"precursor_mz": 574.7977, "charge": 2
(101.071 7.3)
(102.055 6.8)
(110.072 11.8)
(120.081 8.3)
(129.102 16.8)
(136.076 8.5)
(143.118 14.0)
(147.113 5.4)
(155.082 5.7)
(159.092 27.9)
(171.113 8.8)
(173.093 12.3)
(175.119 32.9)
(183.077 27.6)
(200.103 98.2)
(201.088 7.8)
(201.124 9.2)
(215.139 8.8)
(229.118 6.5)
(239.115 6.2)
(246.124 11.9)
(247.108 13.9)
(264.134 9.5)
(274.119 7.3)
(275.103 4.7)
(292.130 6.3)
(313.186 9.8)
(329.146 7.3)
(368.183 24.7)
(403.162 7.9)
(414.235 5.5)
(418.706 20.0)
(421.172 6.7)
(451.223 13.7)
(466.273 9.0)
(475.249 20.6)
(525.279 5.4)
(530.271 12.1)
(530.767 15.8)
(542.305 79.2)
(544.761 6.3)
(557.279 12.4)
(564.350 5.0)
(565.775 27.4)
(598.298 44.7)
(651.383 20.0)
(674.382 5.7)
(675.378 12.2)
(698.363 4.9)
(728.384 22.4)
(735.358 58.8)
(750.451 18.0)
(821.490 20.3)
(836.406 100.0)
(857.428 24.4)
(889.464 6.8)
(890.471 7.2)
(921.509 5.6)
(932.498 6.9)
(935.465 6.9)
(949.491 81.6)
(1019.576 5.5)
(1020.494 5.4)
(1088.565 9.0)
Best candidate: AQITHFFER, probability 0.99
Mass error: +3.0 ppm
Cleavages seen: 6 of 8
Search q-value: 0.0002
From protein: Inorganic pyrophosphatase (ppa, Q9KP34)
Position in protein: 133-141
Precursor neutral mass: 1147.581 Da
Explained peaks: 175.12 [y1 +R], 598.30 [y4 +FFE], 735.36 [y5 +H], 368.18 [y5 2+], 836.41 [y6 +T], 418.71 [y6 2+], 949.49 [y7 +I], 475.25 [y7 2+], 200.10 [b2 +AQ], 313.19 [b3 +I], 414.24 [b4 +T], 698.36 [b6 +HF], 530.27 [y8-H2O 2+], 530.77 [y8-NH3 2+], 183.08 [b2-NH3], 215.14 [int. IT], 239.12 [int. TH], 101.07 [Imm-Q], 102.06 [Imm-E], 110.07 [Imm-H], 120.08 [Imm-F]

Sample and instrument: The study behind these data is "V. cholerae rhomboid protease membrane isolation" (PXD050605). Derived from Vibrio cholerae O1 biovar El Tor str. N16961. Membrane fractions of Vibrio cholerae wild type, a glpG deletion mutant and an rssP insertion mutant were compared by label-free proteomics. The aim was to find proteins that need the rhomboid proteases GlpG or RssP for membrane localization. Peptides were produced with trypsin as the protease. The measurements were made on Orbitrap Fusion Lumos.